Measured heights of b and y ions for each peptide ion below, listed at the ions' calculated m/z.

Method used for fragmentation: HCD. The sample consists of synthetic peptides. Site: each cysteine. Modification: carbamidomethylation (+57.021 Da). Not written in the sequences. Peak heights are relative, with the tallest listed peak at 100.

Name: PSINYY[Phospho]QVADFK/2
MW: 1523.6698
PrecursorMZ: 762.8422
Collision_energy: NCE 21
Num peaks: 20
147.113 18 y1
185.092 21 b2
294.181 100 y2
298.176 27 b3
409.208 29 y3
412.219 9 b4
480.245 51 y4
579.314 25 y5
670.800 44 y10^2+
707.372 10 y6
714.316 29 y11^2+
818.312 11 b6
946.371 21 b7
1045.439 38 b8
1113.465 23 y8
1116.476 23 b9
1227.508 73 y9
1231.503 95 b10
1378.572 8 b11
1427.624 9 y11

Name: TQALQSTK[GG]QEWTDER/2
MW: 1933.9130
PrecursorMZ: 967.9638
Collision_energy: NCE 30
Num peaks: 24
175.119 11 y1
230.114 60 b2
301.151 100 b3
304.162 59 y2
414.235 23 b4
419.188 10 y3
520.236 23 y4
542.293 6 b5
629.325 4 b6
653.805 3 y9^2+
706.315 35 y5
761.350 5 y11^2+
817.892 6 y12^2+
835.358 26 y6
853.411 16 y13^2+
963.417 37 y7
972.511 4 b8
1205.555 26 y8
1229.612 4 b10
1306.602 26 y9
1393.634 70 y10
1521.693 36 y11
1634.777 13 y12
1705.814 11 y13

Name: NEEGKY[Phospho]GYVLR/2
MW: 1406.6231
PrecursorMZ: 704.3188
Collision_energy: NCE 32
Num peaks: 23
175.119 34 y1
244.093 52 b2
288.203 23 y2
373.135 24 b3
387.271 18 y3
430.157 5 b4
489.744 18 y7^2+
518.255 64 y8^2+
550.335 9 y4
558.252 2 b5
582.776 33 y9^2+
607.356 53 y5
647.297 17 y10^2+
801.281 6 b6
850.386 94 y6
858.303 2 b7
978.481 19 y7
1021.366 4 b8
1035.502 100 y8
1120.435 4 b9
1164.545 22 y9
1233.519 3 b10
1293.588 1 y10